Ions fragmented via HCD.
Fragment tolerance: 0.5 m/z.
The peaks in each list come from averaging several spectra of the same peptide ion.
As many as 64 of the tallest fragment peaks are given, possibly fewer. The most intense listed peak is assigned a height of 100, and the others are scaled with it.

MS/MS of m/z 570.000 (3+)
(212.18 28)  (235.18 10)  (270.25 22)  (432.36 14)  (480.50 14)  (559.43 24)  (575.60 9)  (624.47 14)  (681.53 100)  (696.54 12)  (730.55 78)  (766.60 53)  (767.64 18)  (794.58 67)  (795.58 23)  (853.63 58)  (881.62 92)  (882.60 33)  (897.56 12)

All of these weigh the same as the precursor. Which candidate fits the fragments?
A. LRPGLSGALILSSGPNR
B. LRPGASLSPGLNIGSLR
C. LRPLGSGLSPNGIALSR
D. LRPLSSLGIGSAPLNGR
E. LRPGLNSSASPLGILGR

C
Ion types: b and y; matched: 6 for A, 4 for B, 10 for C, 4 for D and 3 for E.

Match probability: 0.99
Annotated peaks:
b_7 681.53
b_9 881.62
y_7 730.55
b_8 794.58
b_9 M+1 882.60
y_5 559.43
b_8 M+1 795.58
b_2 270.25
b_9-H2O^2 432.36
b_6 624.47
b_4 480.50
y_9-NH3 897.56
b_12^2 575.60